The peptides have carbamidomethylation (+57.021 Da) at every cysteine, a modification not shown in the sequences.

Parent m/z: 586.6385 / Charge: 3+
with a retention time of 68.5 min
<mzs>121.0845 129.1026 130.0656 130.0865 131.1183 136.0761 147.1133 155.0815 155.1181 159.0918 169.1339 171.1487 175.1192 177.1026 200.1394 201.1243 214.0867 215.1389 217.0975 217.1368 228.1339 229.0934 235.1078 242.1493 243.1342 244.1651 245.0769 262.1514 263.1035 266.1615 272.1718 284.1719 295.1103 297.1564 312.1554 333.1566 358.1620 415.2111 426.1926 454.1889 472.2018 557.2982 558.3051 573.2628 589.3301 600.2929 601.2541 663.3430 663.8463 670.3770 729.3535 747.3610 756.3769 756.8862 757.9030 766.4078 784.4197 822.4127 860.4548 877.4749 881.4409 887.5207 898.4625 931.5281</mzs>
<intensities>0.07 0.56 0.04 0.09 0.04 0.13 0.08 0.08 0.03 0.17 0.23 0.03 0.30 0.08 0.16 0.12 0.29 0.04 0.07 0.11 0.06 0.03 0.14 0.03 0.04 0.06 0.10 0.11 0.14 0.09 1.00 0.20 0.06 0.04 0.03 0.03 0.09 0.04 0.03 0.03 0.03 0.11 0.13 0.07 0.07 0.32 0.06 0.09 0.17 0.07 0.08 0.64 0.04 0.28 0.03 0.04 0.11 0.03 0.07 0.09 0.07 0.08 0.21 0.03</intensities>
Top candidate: AKLEDINNIFGQMHK - secure, 99%
Molecular formula: C77H124N22O23S | Calculated monoisotopic mass: 1756.8930 Da | Bonds covered: 10 of 14 | Observed mass: 1756.894 Da | Order taken from the database: A1-K2, L3-D5, G11-Q12
Explained peaks: 747.3610 (y_6); 129.1026 (y_1-H2O); 600.2929 (y_5); 898.4625 (b_8); 284.1719 (y_2); 200.1394 (b_2); 557.2982 (b_5); 784.4197 (b_7); 266.1615 (y_2-H2O); 358.1620 (internal LED); 130.0865 (y_1-NH3); 663.3430 (b_12-H2O^2); 147.1133 (y_1); 729.3535 (b_13-NH3^2); 881.4409 (b_8-NH3); 670.3770 (b_6); 415.2111 (y_3); 766.4078 (b_7-H2O); 454.1889 (internal GQMH); 333.1566 (internal FGQ); 472.2018 (internal EDIN)

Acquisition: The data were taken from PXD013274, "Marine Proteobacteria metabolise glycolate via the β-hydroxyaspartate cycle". Sample origin: Paracoccus denitrificans PD1222. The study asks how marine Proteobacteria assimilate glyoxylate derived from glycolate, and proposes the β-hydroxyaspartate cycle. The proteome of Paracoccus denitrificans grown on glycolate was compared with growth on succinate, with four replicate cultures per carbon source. Sample conditions: strain: PD1222; material: cells; time: mid-exponential phase; extract: SDS lysate, tryptic peptides (SP3). Digested with trypsin. Instrument | Q Exactive.